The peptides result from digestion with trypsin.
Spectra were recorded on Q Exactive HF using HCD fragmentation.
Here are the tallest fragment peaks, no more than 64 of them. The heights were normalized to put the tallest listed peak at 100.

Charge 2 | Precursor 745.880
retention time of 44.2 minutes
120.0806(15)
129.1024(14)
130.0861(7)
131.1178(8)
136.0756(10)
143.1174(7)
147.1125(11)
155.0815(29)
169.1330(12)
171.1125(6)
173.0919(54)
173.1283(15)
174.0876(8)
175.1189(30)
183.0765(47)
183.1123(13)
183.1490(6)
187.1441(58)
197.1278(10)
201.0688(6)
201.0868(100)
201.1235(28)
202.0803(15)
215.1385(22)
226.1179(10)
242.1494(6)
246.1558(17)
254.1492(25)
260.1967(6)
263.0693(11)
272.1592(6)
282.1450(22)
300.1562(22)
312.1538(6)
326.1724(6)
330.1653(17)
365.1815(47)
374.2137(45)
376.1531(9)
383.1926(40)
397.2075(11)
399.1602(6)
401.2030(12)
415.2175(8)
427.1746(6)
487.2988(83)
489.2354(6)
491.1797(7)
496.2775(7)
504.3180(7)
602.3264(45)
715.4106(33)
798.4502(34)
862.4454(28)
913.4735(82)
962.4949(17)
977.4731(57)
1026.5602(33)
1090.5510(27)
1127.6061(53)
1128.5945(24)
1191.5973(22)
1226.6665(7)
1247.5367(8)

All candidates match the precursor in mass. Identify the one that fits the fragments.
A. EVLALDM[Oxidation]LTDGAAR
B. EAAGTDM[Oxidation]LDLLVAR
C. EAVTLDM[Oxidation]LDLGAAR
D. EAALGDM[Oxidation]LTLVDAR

Answer: C, EAVTLDM[Oxidation]LDLGAAR.

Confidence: 99%
Peaks accounted for:
y1: 175.1189
y2: 246.1558
y4: 374.2137
y5: 487.2988
y6: 602.3264
y7: 715.4106
y8: 862.4454
y9: 977.4731
y9++: 489.2354
y10: 1090.5510
y11: 1191.5973
b2: 201.0868
b3: 300.1562
b4: 401.2030
y8-CH4SO: 798.4502
y9-CH4SO: 913.4735
y10-CH4SO: 1026.5602
y11-CH4SO: 1127.6061
y12-CH4SO: 1226.6665
b2-H2O: 183.0765
b3-H2O: 282.1450
b4-H2O: 383.1926
b5-H2O: 496.2775
a2: 173.0919
a3: 272.1592
int(AV-CO): 143.1174
int(AV): 171.1125
int(VT-CO): 173.1283
int(VT-H2O): 183.1123
int(TL-CO): 187.1441
int(TL-H2O): 197.1278
int(VT): 201.1235
int(TL): 215.1385
int(LGA): 242.1494
int(DM[Oxidation]): 263.0693
int(TLD-H2O): 312.1538
int(TLD): 330.1653
int(LDM[Oxidation]): 376.1531
int(DM[Oxidation]LD): 491.1797